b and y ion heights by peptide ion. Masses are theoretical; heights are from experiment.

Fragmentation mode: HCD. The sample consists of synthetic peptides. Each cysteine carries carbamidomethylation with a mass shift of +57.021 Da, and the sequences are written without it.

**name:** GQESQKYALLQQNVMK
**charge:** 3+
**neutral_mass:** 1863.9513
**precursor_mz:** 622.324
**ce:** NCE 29
Product m/z INTENSITY   label
===================================
147.113     24          y1
186.087     67          b2
278.153     30          y2
315.130     12          b3
374.195     6           y6^2
377.222     8           y3
402.162     2           b4
411.193     2           b7^2
430.737     14          y7^2
446.712     11          b8^2
487.279     1           y8^2
491.265     23          y4
503.254     6           b9^2
530.221     7           b5
619.323     52          y5
623.825     2           b11^2
658.315     7           b6
668.376     11          y11^2
747.382     100         y6
775.922     21          y13^2
794.410     2           b14^2
821.379     15          b7
840.443     48          y14^2
860.466     71          y7
892.416     51          b8
973.550     31          y8
1005.500    49          b9
1044.587    21          y9
1118.584    7           b10
1207.650    12          y10
1335.745    2           y11
//

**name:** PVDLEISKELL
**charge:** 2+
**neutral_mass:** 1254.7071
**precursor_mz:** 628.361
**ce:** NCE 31
Product m/z INTENSITY   label
===================================
132.102     44          y1
197.128     61          b2
245.186     30          y2
312.155     100         b3
425.239     30          b4
506.271     33          b9^2
554.282     38          b5
589.356     44          y5
667.366     20          b6
702.440     18          y6
831.482     23          y7
944.566     21          y8
1011.536    37          b9
1059.593    48          y9
1124.620    16          b10
//

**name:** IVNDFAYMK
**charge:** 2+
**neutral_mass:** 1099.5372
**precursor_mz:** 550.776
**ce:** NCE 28
Product m/z INTENSITY   label
===================================
147.113     7           y1
213.160     23          b2
278.153     6           y2
327.203     2           b3
441.217     9           y3
442.230     2           b4
494.234     2           y8^2
512.254     7           y4
659.322     13          y5
774.349     11          y6
888.392     100         y7
987.460     26          y8
//

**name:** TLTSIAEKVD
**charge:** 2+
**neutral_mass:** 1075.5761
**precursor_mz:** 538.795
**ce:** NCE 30
Product m/z INTENSITY   label
===================================
134.045     21          y1
215.139     85          b2
233.113     11          y2
316.187     17          b3
337.690     4           y6^2
361.208     22          y3
403.219     4           b4
431.729     8           y8^2
490.251     17          y4
561.288     59          y5
674.372     27          y6
761.404     36          y7
862.452     100         y8
943.546     5           b9
//

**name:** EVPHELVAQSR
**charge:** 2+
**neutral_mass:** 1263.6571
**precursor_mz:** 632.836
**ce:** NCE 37
Product m/z INTENSITY   label
===================================
175.119     8           y1
229.118     3           b2
262.151     3           y2
390.210     4           y3
461.247     20          y4
470.254     57          y8^2
518.780     31          y9^2
560.315     23          y5
592.273     1           b5
673.399     58          y6
705.357     2           b6
802.442     100         y7
939.501     25          y8
1036.553    29          y9
//

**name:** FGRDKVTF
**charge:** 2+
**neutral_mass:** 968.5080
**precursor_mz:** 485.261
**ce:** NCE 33
Product m/z INTENSITY   label
===================================
166.086     100         y1
267.134     83          y2
352.198     33          b6^2
361.198     13          b3
402.722     36          b7^2
411.727     36          y7^2
476.225     17          b4
604.320     66          b5
703.389     70          b6
804.436     12          b7
822.447     25          y7
//

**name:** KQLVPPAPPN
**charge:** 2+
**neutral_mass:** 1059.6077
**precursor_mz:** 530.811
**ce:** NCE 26
Product m/z INTENSITY   label
===================================
133.061     3           y1
230.114     16          y2
257.161     2           b2
327.166     100         y3
332.213     1           b6^2
367.732     2           b7^2
370.245     2           b3
398.203     1           y4
416.258     4           b8^2
469.313     60          b4
495.256     2           y5
566.366     3           b5
592.309     96          y6
734.456     86          b7
831.509     7           b8
//

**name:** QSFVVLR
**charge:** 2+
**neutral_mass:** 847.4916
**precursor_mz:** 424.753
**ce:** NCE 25
Product m/z INTENSITY   label
===================================
175.119     15          y1
216.098     8           b2
243.674     3           y4^2
288.203     37          y2
317.208     6           y5^2
363.166     3           b3
387.271     100         y3
486.340     46          y4
633.408     43          y5
720.440     15          y6
//

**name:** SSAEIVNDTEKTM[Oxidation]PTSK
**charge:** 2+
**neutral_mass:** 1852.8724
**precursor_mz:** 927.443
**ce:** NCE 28
Product m/z INTENSITY   label
===================================
175.071     5           b2
234.145     14          y2
246.108     13          b3
335.193     6           y3
375.151     100         b4
432.245     57          y4
488.235     53          b5
579.281     13          y5
587.304     18          b6
634.295     12          y11^2
680.328     17          y6
683.830     29          y12^2
740.372     34          y13^2
804.893     21          y14^2
808.423     30          y7
816.373     7           b8
840.411     23          y15^2
854.391     3           b16^2
917.421     6           b9
937.466     11          y8
1038.514    26          y9
1153.541    24          y10
1267.583    84          y11
1275.606    9           b12
1366.652    75          y12
1422.642    25          b13
1479.736    13          y13
//

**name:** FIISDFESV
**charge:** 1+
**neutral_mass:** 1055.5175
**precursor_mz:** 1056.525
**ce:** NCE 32
Product m/z INTENSITY   label
===================================
118.086     4           y1
205.118     7           y2
261.160     100         b2
334.161     4           y3
374.244     19          b3
461.276     9           b4
481.229     3           y4
576.303     18          b5
683.288     2           y6
723.371     5           b6
796.372     1           y7
852.414     3           b7
939.446     1           b8
//

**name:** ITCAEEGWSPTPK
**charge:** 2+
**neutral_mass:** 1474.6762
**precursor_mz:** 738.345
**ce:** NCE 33
Product m/z INTENSITY   label
===================================
147.113     13          y1
215.139     37          b2
244.166     100         y2
345.213     13          y3
375.170     12          b3
442.266     60          y4
446.207     9           b4
529.298     75          y5
575.249     4           b5
631.280     9           y11^2
681.803     2           y12^2
704.292     2           b6
715.377     19          y6
761.313     3           b7
772.399     85          y7
901.441     63          y8
947.393     1           b8
1030.484    71          y9
1034.425    1           b9
1101.521    76          y10
1261.552    51          y11
1362.599    14          y12
//

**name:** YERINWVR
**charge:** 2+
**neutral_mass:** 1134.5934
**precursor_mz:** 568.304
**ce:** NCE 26
Product m/z INTENSITY   label
===================================
175.119     100         y1
274.187     6           y2
293.113     12          b2
422.251     83          y6^2
431.714     10          b6^2
449.214     15          b3
460.267     6           y3
481.248     5           b7^2
486.772     2           y7^2
562.298     5           b4
574.310     20          y4
676.341     10          b5
687.394     27          y5
862.421     24          b6
961.489     61          b7
//

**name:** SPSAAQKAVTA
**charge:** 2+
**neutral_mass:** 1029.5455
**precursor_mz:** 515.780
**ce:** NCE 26
Product m/z INTENSITY   label
===================================
185.092     37          b2
191.103     100         y2
272.124     13          b3
290.171     5           y3
343.161     14          b4
344.703     2           y7^2
361.208     2           y4
371.198     17          b8^2
414.198     13          b5
420.732     17          b9^2
423.738     4           y9^2
471.256     32          b10^2
472.264     45          y10^2
489.303     13          y5
542.257     12          b6
617.362     20          y6
670.352     10          b7
688.399     36          y7
741.389     29          b8
759.436     19          y8
840.457     82          b9
846.468     41          y9
941.505     4           b10
//